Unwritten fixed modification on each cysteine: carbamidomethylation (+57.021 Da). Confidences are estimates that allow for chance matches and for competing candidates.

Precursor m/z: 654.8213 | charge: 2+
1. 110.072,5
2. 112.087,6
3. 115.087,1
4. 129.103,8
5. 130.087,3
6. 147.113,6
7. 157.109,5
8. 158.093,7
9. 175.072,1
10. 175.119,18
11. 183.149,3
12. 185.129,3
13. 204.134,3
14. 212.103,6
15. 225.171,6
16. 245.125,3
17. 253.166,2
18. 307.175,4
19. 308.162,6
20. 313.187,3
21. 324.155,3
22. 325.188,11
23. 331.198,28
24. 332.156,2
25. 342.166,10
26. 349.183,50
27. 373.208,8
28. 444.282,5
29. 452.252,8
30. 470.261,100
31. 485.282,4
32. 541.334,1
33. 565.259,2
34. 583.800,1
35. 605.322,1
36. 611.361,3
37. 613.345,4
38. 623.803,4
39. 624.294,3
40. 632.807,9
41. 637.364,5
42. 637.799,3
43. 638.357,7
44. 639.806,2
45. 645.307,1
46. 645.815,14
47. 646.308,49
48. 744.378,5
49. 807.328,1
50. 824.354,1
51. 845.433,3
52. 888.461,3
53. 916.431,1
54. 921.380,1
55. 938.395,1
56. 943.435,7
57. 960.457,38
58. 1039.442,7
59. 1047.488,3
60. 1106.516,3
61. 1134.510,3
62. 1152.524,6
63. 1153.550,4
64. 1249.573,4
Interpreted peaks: {"y3": 349.183, "precursor-NH3^2": 646.308, "b8": 960.457, "y1": 175.119, "precursor-H2O^2": 645.815, "b8-NH3": 943.435, "y1-NH3": 158.093, "y9": 1039.442, "y10": 1152.524, "imm. R-NH3": 112.087, "y1-H2O": 157.109, "b6": 744.378, "b5": 613.345, "b5^2": 307.175, "b4": 485.282, "b10": 1134.510, "y2-NH3": 245.125, "b9": 1047.488, "b7": 845.433, "y3-NH3": 332.156, "b2-NH3": 253.166, "y5": 565.259, "y8-NH3": 921.380, "y8": 938.395, "y7": 824.354, "internal-SS": 175.072, "y7-NH3": 807.328}
Sequences that fit:
- RITNQMTDSSR	0.99
Mods: none
Molecular formula: C50H89N19O20S
Theoretical neutral mass: 1307.6252 Da
Error: +2.2 ppm
Protein's organism: Homo sapiens

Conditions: Organism of origin: Homo sapiens. Conditions of this sample: material: cell line; strain: SNU119. Protein cleavage by trypsin. For these spectra the fragmentation method was HCD.